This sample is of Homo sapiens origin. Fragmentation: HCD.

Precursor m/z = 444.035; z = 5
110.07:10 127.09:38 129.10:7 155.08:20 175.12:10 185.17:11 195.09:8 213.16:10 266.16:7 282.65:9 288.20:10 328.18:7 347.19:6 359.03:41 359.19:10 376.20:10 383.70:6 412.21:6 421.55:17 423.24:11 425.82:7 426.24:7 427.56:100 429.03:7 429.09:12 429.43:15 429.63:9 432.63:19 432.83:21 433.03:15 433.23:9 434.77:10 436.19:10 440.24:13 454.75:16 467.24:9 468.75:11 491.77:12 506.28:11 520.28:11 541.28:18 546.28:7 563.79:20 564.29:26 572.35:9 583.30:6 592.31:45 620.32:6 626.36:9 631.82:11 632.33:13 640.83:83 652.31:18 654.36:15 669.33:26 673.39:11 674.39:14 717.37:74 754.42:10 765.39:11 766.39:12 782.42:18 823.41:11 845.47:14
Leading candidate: GPQTRPEGIPGSGHKPNSMLR - secure
Theoretical neutral mass: 2215.1280 Da
Intensity explained: 66%
Protein match: MAP3K12-binding inhibitory protein 1 (MBIP, Q9NS73)
Residues: 221-241
Taxon: Homo sapiens
Precursor neutral mass: 2215.139 Da
Order taken from the database: Q3-E7, S18-M19
Interpreted peaks: 427.56 (y12+++), 640.83 (y12++), 717.37 (y6), 592.31 (y11++), 127.09 (a2), 564.29 (PGSGHK internal), 432.83 (y20^5 isotope), 563.79 (y10++), 155.08 (b2), 432.63 (y20^5), 433.03 (y20^5 2nd isotope), 845.47 (y7), 632.33 (y12-H2O++ isotope), 491.77 (y8++), 766.39 (b7), 520.28 (y9++), 823.41 (b8), 506.28 (y4), 631.82 (y12-H2O++), 468.75 (b9++), 423.24 (y7++), 436.19 (PGSGH internal), 288.20 (y2), 175.12 (y1), 110.07 (immonium H), 359.19 (y6++), 376.20 (y10+++), 433.23 (y20^5 3rd isotope), 195.09 (GH internal), 328.18 (y8+++), 266.16 (HK internal), 583.30 (y11-H2O++), 383.70 (b7++), 412.21 (b8++), 347.19 (y9+++), 620.32 (y5)